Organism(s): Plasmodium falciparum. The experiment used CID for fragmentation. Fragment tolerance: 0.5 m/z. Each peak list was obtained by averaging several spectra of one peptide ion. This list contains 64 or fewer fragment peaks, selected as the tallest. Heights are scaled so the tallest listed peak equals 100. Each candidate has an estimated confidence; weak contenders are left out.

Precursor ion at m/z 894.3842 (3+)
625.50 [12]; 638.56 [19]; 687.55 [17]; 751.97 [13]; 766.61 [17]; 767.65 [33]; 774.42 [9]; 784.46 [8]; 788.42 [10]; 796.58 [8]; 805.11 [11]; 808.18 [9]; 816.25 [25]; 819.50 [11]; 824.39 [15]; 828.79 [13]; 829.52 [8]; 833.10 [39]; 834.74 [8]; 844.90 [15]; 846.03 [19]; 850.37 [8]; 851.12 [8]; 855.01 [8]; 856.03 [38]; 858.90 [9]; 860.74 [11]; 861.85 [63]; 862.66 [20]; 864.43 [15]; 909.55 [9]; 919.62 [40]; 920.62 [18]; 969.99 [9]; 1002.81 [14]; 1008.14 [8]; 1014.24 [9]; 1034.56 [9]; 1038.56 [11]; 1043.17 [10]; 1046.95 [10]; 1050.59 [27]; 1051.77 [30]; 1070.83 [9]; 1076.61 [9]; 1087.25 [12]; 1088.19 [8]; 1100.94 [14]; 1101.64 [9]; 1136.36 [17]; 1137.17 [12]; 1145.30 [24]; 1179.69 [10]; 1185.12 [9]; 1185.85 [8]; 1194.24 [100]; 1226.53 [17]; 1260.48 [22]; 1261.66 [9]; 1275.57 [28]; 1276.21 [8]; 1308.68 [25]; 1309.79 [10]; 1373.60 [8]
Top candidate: KIES(ph)YYS(ph)TQIEEMPLEVADYL
Certainty: 50%
Close rivals: KIES(ph)YYST(ph)QIEEMPLEVADYL (15%); KIESY(ph)YS(ph)TQIEEMPLEVADYL (10%); KIESYY(ph)S(ph)TQIEEMPLEVADYL (5%)
Localization is not certain.
Assigned peaks (first sequence): [(1194.24, "b(19)^2+"), (861.85, "precursor-98^3+"), (919.62, "y(8)"), (833.10, "b(13)-98^2+"), (767.65, "b(12)-98^2+"), (1051.77, "b(16)^2+"), (1275.57, "b(20)^2+ or b(10)-98"), (1050.59, "y(9)"), (1308.68, "y(11)"), (1145.30, "b(19)-98^2+"), (1260.48, "b(9)"), (638.56, "b(10)-98^2+"), (920.62, "y(8) 13C"), (687.55, "b(10)^2+"), (864.43, "b(6)"), (1100.94, "b(17)^2+"), (751.97, "b(11)^2+"), (1309.79, "y(11) 13C"), (1179.69, "y(10)"), (1261.66, "b(9) 13C"), (1034.56, "b(8)-98"), (1373.60, "b(10)")]